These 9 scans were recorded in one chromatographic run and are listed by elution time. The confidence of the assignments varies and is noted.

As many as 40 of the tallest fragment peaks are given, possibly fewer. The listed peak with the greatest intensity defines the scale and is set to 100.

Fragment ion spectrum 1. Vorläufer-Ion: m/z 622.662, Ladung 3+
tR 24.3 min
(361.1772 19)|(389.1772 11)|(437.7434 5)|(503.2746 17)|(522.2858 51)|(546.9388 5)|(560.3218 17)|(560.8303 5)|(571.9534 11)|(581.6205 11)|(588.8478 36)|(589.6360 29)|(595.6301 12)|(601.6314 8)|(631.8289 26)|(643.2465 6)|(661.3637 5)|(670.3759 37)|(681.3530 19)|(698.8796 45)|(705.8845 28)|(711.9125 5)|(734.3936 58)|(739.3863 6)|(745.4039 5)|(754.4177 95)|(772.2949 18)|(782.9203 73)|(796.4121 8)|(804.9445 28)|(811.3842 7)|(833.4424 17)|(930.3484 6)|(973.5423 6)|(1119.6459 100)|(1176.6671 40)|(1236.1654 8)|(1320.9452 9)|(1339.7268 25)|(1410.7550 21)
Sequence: (+57.02)-AETPAGYPC(+57.02)IRPIHVK (0.15); AE(+57.02)TPAGYPC(+57.02)IRPIHVK (0.15)
Peak labels for the leading candidate: 503.27 -> y(13)+++; 560.32 -> y(9)++; 670.38 -> y(11)++; 705.88 -> y(12)++; 754.42 -> y(13)++; 796.41 -> y(14)-NH3++; 804.94 -> y(14)++; 1119.65 -> y(9); 1339.73 -> y(11); 1410.76 -> y(12)

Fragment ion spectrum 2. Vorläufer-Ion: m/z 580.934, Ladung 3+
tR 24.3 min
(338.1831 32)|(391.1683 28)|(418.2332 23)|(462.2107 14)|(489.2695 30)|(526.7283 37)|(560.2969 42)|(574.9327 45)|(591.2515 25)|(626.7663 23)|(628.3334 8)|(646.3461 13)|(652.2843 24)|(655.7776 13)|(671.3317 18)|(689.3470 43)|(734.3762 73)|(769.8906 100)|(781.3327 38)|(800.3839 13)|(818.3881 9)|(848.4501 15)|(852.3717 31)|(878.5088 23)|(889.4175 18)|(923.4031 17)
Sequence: KLQEEEAAEEAAEAAK plus an aluminium ion in place of three protons (+23.958 Da), site not determined (0.90)
Peak labels: 391.17 -> b(6)++; 418.23 -> y(4); 462.21 -> b(8)++; 489.27 -> y(5); 526.73 -> b(9)++; 560.30 -> y(6); 574.93 -> precursor-H2O+++; 591.25 -> b(10)++; 626.77 -> b(11)++; 652.28 -> b(5); 671.33 -> y(7)-H2O; 689.35 -> y(7); 781.33 -> b(6); 800.38 -> y(8)-H2O; 818.39 -> y(8); 852.37 -> b(7); 889.42 -> y(9); 923.40 -> b(8)

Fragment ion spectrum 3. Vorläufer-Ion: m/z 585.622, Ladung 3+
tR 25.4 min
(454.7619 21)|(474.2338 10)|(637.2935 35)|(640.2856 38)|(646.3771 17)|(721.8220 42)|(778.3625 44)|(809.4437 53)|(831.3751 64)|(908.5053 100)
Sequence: AKLYFDSVGHYSRPD (0.90)
Elemental formula: C80H115N21O24
Matched intensity: 55%
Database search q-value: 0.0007
Residues whose order the peaks leave open: A1-K2, F5-V8, G9-H10, S12-D15
Peak labels: 474.23 -> y(4); 637.29 -> y(5); 640.29 -> y(11)++; 721.82 -> y(12)++; 778.36 -> y(13)++; 831.38 -> y(7)

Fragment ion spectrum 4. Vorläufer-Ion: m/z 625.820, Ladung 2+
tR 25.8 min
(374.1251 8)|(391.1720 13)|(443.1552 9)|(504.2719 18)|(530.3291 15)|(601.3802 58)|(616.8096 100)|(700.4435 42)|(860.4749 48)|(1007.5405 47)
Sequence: QDFC(+57.02)VANLKR (0.90)
Elemental formula: C53H87N17O16S
Matched intensity: 88%
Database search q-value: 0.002
Residues whose order the peaks leave open: Q1-D2, A6-R10
Peak labels: 504.27 -> y(8)++; 601.38 -> y(5); 616.81 -> precursor-H2O++; 700.44 -> y(6); 860.47 -> y(7); 1007.54 -> y(8)

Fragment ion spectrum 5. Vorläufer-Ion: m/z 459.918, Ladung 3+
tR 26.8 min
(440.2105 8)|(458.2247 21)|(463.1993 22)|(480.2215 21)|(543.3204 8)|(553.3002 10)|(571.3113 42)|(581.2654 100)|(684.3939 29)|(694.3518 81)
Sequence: AEKEIIITW(+31.99)SR (0.85)
Elemental formula: C61H100N16O20
Matched intensity: 98%
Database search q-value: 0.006
Residues whose order the peaks leave open: A1-E4, W9-R11
Peak labels: 440.21 -> b(4)-H2O; 458.22 -> b(4); 463.20 -> y(3)-NH3; 480.22 -> y(3); 553.30 -> b(5)-H2O; 571.31 -> b(5); 581.27 -> y(4); 684.39 -> b(6); 694.35 -> y(5)

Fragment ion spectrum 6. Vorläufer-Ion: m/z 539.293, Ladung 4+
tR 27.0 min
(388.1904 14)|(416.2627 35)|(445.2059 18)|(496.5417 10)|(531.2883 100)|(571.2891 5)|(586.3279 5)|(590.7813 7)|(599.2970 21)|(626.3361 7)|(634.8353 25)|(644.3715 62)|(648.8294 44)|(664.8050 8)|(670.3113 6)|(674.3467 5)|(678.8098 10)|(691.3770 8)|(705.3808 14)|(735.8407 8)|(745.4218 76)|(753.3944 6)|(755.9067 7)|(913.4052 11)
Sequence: GSK(+57.02)DPQQDKVGVITIDQLR (0.40); (+57.02)-GSKDPQQDKVGVITIDQLR (0.20); GSKD(+57.02)PQQDKVGVITIDQLR (0.10)
Peak labels for the leading candidate: 416.26 -> y(3); 445.21 -> b(4); 531.29 -> y(4); 590.78 -> b(11)-NH3++; 599.30 -> b(11)++; 644.37 -> y(5); 648.83 -> b(12)++; 670.31 -> b(6); 705.38 -> b(13)++; 745.42 -> y(6); 755.91 -> b(14)++; 913.41 -> b(8)

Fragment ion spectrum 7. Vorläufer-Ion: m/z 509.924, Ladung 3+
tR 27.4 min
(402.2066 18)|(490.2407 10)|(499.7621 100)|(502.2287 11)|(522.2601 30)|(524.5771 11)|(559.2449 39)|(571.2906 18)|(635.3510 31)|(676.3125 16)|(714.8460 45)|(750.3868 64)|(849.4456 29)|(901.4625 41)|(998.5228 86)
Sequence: VAETEPPKWWER (0.90)
Elemental formula: C71H102N18O20
Matched intensity: 54%
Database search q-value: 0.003
Residues whose order the peaks leave open: A2-E5, P7-K8, W10-R12
Peak labels: 490.24 -> y(3); 499.76 -> y(7)++; 676.31 -> y(4); 714.85 -> y(11)++; 901.46 -> y(6); 998.52 -> y(7)

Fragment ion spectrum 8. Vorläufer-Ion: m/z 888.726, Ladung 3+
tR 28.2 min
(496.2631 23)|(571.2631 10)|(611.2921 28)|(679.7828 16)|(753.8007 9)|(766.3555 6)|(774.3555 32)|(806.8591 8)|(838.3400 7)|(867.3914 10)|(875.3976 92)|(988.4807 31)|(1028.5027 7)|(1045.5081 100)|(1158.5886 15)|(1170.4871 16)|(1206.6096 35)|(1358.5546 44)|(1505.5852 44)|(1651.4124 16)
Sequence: STDFQERESYDM(+15.99)LGITYDSHPR at M+1 (0.90)
Elemental formula: C113H167N31O42S
Matched intensity: 79%
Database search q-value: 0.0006
Residues whose order the peaks leave open: S1-D11, S19-R22
Peak labels: 496.26 -> y(4); 611.29 -> y(5); 679.78 -> b(11)++; 774.36 -> y(6); 838.34 -> b(14)++; 875.40 -> y(7); 988.48 -> y(8); 1045.51 -> y(9); 1158.59 -> y(10); 1358.55 -> b(11); 1505.59 -> b(12)

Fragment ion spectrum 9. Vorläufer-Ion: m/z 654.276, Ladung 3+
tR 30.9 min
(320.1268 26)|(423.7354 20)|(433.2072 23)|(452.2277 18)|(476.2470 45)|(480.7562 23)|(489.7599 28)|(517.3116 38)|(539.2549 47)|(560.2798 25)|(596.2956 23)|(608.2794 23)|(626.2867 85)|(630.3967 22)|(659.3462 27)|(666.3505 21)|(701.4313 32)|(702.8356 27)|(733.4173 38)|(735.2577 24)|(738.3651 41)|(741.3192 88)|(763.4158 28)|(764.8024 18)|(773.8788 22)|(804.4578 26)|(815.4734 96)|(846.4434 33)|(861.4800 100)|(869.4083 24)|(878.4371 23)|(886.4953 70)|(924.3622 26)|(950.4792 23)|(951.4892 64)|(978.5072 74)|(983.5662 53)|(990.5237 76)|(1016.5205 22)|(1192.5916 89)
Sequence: IGFDLDYDEKDSSYNR plus an aluminium ion in place of three protons (+23.958 Da), site not determined (0.40)
Peak labels: 433.21 -> b(4); 452.23 -> y(3); 539.25 -> y(4); 608.28 -> y(5)-H2O; 626.29 -> y(5); 741.32 -> y(6); 764.80 -> y(12)++; 869.41 -> y(7); 924.36 -> y(15)++

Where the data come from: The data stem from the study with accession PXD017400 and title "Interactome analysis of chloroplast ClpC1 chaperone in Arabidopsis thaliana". The biological material was derived from Arabidopsis thaliana. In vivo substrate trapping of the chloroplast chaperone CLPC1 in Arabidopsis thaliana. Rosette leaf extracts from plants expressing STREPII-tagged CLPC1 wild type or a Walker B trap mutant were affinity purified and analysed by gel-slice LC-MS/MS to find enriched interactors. Sample details: material: rosette leaf, StrepTactin affinity eluate. Cleavage enzyme: trypsin. For these measurements the instrument was Q Exactive.